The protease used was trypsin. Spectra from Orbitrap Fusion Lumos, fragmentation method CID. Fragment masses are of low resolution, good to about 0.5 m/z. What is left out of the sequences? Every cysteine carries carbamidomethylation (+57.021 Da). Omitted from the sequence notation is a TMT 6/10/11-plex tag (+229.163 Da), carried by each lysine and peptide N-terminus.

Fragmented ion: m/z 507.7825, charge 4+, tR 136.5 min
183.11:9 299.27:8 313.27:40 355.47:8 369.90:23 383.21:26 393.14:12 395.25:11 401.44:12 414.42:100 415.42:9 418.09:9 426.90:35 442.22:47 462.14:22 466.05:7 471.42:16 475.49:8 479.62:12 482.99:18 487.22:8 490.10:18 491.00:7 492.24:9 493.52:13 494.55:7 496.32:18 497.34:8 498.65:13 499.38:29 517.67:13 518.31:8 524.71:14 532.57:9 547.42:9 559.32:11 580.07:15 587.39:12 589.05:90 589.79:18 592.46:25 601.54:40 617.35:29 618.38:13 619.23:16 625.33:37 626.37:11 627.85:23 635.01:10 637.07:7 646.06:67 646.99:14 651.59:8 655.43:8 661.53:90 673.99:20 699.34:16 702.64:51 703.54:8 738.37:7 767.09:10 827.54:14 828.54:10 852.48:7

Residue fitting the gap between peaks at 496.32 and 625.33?
Gap: 129.01 | Match: glutamate (E) | Residue mass: 129.04

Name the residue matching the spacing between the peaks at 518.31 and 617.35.
The difference is 99.04, which corresponds to valine (V), residue mass 99.07.

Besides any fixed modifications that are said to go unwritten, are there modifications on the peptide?
Yes (oxidation on H1).

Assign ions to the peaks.
y7 2+ = 414.42; y10 2+ = 589.05; y11 2+ = 646.06; y12 2+ = 702.64; b8 2+ = 601.54; b3 2+ = 313.27; b3 = 625.33; b5 2+ = 426.90; y5 = 617.35; b1 = 383.21; b8-H2O 2+ = 592.46; b4 2+ = 369.90; y8 2+ = 482.99; b2 = 496.32; y7 = 827.54; y5 isotope = 618.38; y10 3+ = 393.14; b3 isotope = 626.37; y13 2+ = 767.09; y4 = 518.31; b6 2+ = 475.49; b2 isotope = 497.34; y11-H2O 2+ = 637.07; b5 = 852.48; b4 = 738.37

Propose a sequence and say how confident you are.
H(+15.99)LEINPDHPIVETLR (90%)

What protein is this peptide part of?
Heat shock protein HSP 90-beta (Hsp90ab1, P11499), residues 625 to 639.

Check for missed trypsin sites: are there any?
No site was missed.

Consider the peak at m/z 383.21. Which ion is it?
The peak at m/z 383.21 comes from b1, that is, the first residue (H), charge 1+.

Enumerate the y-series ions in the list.
y4, y5, y7, y8, y10, y11, y12 and y13.